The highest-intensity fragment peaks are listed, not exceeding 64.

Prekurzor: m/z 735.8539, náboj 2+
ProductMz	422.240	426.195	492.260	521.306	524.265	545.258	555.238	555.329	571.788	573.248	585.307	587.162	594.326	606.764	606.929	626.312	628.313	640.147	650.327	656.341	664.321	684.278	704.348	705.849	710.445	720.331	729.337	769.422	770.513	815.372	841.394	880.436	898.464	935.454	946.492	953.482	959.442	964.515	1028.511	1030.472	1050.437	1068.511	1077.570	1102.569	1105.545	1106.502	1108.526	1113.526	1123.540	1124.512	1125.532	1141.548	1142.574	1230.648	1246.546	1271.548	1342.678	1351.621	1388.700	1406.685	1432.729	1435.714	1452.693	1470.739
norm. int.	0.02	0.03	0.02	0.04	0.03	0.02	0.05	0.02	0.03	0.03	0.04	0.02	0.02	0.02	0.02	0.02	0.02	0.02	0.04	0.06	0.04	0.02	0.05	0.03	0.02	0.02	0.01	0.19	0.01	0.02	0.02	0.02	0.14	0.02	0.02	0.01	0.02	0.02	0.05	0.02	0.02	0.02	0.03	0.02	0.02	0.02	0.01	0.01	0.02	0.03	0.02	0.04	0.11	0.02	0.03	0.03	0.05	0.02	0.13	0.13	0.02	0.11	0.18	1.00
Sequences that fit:
* ESLNEELAYM(+15.99)KK [99%]
Formula: C63H103N15O23S
Precursor error: -9.5 ppm
Matched intensity: 22%
Backbone bonds with an ion: 6 of 11
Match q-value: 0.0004
Precursor neutral mass: 1469.693 Da
Peptide ends: one end was not made by the enzyme
Order not shown by the fragments: E1-L3, N4-E5, M10-K12
Peak labels: 422.240 = y3, 585.307 = y4, 656.341 = y5, 769.422 = y6, 898.464 = y7, 1141.548 = y9, 573.248 = b5, 815.372 = b7, 521.306 = y4-CH4SO, 1123.540 = y9-H2O, 1124.512 = y9-NH3, 426.195 = b4-H2O, 555.238 = b5-H2O, 684.278 = b6-H2O

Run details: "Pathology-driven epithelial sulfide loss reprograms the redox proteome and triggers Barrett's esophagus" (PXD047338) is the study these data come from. The sample was taken from Homo sapiens. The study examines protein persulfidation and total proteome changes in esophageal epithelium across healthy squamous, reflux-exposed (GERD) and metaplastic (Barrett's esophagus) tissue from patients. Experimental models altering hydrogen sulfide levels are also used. Experimental condition: material: esophageal biopsy. Digestion was done with trypsin. Instrument of acquisition: timsTOF Pro 2.